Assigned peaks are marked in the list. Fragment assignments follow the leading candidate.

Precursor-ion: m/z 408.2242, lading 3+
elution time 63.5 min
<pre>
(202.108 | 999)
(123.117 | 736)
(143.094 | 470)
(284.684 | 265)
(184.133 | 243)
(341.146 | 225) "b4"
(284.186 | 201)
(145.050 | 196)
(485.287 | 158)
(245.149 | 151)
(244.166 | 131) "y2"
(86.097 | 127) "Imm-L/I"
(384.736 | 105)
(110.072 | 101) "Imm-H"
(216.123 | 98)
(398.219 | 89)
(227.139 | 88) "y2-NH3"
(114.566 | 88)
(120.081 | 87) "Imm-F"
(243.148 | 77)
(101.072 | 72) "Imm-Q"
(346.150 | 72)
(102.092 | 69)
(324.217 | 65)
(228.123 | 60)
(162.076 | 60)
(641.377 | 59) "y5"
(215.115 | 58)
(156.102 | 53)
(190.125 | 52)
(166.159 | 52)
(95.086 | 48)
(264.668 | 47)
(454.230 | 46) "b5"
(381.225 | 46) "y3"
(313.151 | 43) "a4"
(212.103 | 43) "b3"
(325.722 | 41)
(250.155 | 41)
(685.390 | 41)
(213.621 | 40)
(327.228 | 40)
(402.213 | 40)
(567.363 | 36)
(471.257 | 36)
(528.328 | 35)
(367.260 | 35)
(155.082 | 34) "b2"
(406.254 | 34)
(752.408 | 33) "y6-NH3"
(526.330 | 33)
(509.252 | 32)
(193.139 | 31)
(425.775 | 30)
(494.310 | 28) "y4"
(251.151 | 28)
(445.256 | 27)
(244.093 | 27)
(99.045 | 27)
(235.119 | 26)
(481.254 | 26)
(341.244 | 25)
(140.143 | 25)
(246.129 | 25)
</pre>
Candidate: PGGEIQFLHPK 0.98
Modifications: none
Formula: C57H87N15O15
Calculated monoisotopic mass: 1221.6506 Da
Error: +0.1 ppm
Intensity explained: 18%
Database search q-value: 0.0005
Protein match: Photosystem I reaction center subunit II (psaD, D1J785)
Species: Ectocarpus siliculosus
Measured neutral mass: 1221.651 Da
Order not fixed by the main ion series: P1-G2, P10-K11

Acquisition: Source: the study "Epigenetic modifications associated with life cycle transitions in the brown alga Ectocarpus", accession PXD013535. The specimen is from Ectocarpus siliculosus. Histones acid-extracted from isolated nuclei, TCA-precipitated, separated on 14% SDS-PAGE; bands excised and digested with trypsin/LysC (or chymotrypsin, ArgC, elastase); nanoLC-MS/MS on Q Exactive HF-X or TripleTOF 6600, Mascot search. Recorded for this sample: strain: Ec32; material: histones from isolated nuclei; extract: acid-extracted histones, SDS-PAGE gel band, protease digest. The protein sample was treated with trypsin for digestion. Spectra were acquired by HCD fragmentation; the instrument was Q Exactive HF-X.